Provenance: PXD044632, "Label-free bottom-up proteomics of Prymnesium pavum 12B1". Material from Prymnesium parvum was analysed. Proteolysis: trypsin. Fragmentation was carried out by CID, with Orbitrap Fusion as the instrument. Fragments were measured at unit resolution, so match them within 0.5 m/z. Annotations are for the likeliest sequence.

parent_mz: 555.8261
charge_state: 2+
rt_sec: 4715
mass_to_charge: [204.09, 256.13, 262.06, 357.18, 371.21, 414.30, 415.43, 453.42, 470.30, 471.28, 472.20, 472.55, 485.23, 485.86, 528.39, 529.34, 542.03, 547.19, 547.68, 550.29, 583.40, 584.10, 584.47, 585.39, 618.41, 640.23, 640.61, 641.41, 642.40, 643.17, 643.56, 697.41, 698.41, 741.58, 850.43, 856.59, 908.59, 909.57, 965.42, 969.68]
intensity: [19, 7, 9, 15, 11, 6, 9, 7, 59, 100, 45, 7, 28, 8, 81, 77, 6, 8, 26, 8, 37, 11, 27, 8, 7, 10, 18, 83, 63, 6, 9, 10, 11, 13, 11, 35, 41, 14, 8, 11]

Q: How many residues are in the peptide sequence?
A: Its length is 12 residues.

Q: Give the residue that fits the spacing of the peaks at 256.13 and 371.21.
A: Between the peaks lies a gap of 115.08, matching aspartate (D), for which the residue mass is 115.03.

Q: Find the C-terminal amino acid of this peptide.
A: Lysine, written K.

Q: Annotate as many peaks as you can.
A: y2 (204.09), y4 (414.30), y5 (471.28), y6 (528.39), y7 (641.41), b3 (256.13), b4 (371.21), b5 (470.30), b6 (583.40), b8 (697.41), y5-18 (453.42)

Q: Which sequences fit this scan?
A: AAIDVIGGPLGK
Conf.: very strong